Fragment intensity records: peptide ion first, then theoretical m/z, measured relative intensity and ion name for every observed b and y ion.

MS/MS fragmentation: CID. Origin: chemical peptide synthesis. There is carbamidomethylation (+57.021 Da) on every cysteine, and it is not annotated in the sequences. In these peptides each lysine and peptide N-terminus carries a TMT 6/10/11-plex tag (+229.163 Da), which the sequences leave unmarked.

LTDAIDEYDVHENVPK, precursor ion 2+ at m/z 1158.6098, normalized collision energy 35
343.254 | 3.0 "b1"
376.276 | 11.0 "y1"
444.302 | 5.0 "b2"
473.328 | 100.0 "y2"
559.329 | 56.0 "b3"
572.397 | 8.0 "y3"
583.822 | 6.0 "y8(2+)"
630.366 | 18.0 "b4"
686.440 | 15.0 "y4"
743.450 | 16.0 "b5"
751.372 | 4.0 "b11(2+)"
787.388 | 1.0 "y11(2+)"
815.482 | 21.0 "y5"
843.930 | 6.0 "y12(2+)"
858.477 | 77.0 "b6"
872.915 | 6.0 "b13(2+)"
879.449 | 3.0 "y13(2+)"
922.449 | 7.0 "b14(2+)"
936.962 | 2.0 "y14(2+)"
952.541 | 32.0 "y6"
970.976 | 2.0 "b15(2+)"
987.520 | 30.0 "b7"
1051.610 | 50.0 "y7"
1166.637 | 3.0 "y8"
1265.610 | 70.0 "b9"
1329.700 | 13.0 "y9"
1364.678 | 31.0 "b10"
1458.743 | 35.0 "y10"
1501.737 | 16.0 "b11"
1573.770 | 14.0 "y11"
1630.780 | 15.0 "b12"
1686.854 | 5.0 "y12"
1744.823 | 17.0 "b13"
1757.891 | 25.0 "y13"
1843.891 | 49.0 "b14"
1872.918 | 2.0 "y14"
1940.944 | 1.0 "b15"
1973.965 | 3.0 "y15"

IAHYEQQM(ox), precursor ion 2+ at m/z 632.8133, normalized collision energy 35
294.112 | 6.0 "y2"
343.254 | 4.0 "b1"
414.291 | 8.0 "b2"
422.170 | 8.0 "y3"
486.261 | 28.0 "b6(2+)"
550.290 | 100.0 "b7(2+)"
551.213 | 37.0 "y4"
714.414 | 25.0 "b4"
843.456 | 26.0 "b5"
851.335 | 3.0 "y6"
922.372 | 3.0 "y7"
971.515 | 28.0 "b6"
1099.573 | 4.0 "b7"

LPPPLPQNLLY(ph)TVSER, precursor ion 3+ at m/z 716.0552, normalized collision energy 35
304.162 | 5.0 "y2"
343.254 | 9.0 "b1"
391.194 | 11.0 "y3"
440.307 | 2.0 "b2"
474.215 | 2.0 "y7(2+)"
490.262 | 7.0 "y4"
530.757 | 3.0 "y8(2+)"
537.360 | 2.0 "b3"
587.779 | 5.0 "y9(2+)"
591.310 | 11.0 "y5"
634.413 | 5.0 "b4"
651.808 | 3.0 "y10(2+)"
700.334 | 100.0 "y11(2+)"
747.497 | 71.0 "b5"
756.877 | 1.0 "y12(2+)"
805.403 | 1.0 "y13(2+)"
834.339 | 27.0 "y6"
844.549 | 1.0 "b6"
902.456 | 1.0 "y15(2+)"
947.423 | 29.0 "y7"
972.608 | 5.0 "b7"
1060.507 | 7.0 "y8"
1086.651 | 2.0 "b8"
1174.550 | 3.0 "y9"
1199.735 | 2.0 "b9"
1399.662 | 2.0 "y11"

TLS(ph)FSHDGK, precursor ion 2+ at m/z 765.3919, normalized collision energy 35
331.218 | 6.0 "b1"
376.276 | 12.0 "y1"
433.297 | 100.0 "y2"
444.302 | 14.0 "b2"
548.324 | 11.0 "y3"
549.247 | 5.0 "b7(2+)"
577.758 | 9.0 "b8(2+)"
600.287 | 6.0 "y8(2+)"
611.300 | 2.0 "b3"
685.383 | 18.0 "y4"
772.415 | 9.0 "y5"
845.401 | 3.0 "b5"
919.484 | 35.0 "y6"
982.460 | 5.0 "b6"
1086.482 | 5.0 "y7"
1097.487 | 46.0 "b7"
1154.508 | 3.0 "b8"
1199.566 | 1.0 "y8"

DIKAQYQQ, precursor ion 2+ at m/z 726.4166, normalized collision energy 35
275.135 | 1.0 "y2"
345.197 | 10.0 "b1"
438.198 | 1.0 "y3"
443.792 | 4.0 "b4(2+)"
458.281 | 3.0 "b2"
507.821 | 17.0 "b5(2+)"
589.353 | 26.0 "b6(2+)"
637.294 | 2.0 "y5"
653.382 | 100.0 "b7(2+)"
815.539 | 6.0 "b3"
886.576 | 3.0 "b4"
994.552 | 6.0 "y6"
1014.635 | 8.0 "b5"
1107.636 | 8.0 "y7"
1177.698 | 6.0 "b6"
1305.757 | 2.0 "b7"

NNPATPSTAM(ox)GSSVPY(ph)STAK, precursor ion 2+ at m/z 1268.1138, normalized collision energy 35
376.276 | 5.0 "y1"
447.313 | 5.0 "y2"
458.256 | 16.0 "b2"
548.361 | 3.0 "y3"
555.309 | 6.0 "b3"
626.346 | 15.0 "b4"
635.393 | 4.0 "y4"
726.836 | 2.0 "y11(2+)"
727.394 | 55.0 "b5"
824.446 | 1.0 "b6"
878.422 | 4.0 "y5"
904.921 | 2.0 "y15(2+)"
911.478 | 5.0 "b7"
975.475 | 100.0 "y6"
1012.526 | 7.0 "b8"
1039.489 | 3.0 "y18(2+)"
1074.543 | 10.0 "y7"
1083.563 | 8.0 "b9"
1161.575 | 11.0 "y8"
1230.599 | 10.0 "b10"
1248.607 | 3.0 "y9"
1287.620 | 4.0 "b11"
1305.629 | 11.0 "y10"
1374.652 | 5.0 "b12"
1452.664 | 4.0 "y11"
1461.684 | 6.0 "b13"
1523.701 | 4.0 "y12"
1560.753 | 45.0 "b14"
1624.749 | 3.0 "y13"
1711.781 | 6.0 "y14"
1808.834 | 35.0 "y15"
1900.835 | 1.0 "b16"
1909.882 | 4.0 "y16"
1980.919 | 2.0 "y17"

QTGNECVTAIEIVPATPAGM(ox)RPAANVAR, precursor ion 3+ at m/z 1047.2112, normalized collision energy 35
748.394 | 11.1 "y15(2+)"
854.495 | 11.1 "y8"
1011.052 | 100.0 "y20(2+)"
1018.482 | 11.1 "b7"
1190.567 | 22.2 "b9"
1341.179 | 11.1 "y26(2+)"
1391.702 | 22.2 "y27(2+)"
1432.694 | 11.1 "b11"
1483.257 | 11.1 "b27(2+)"
1644.846 | 22.2 "b13"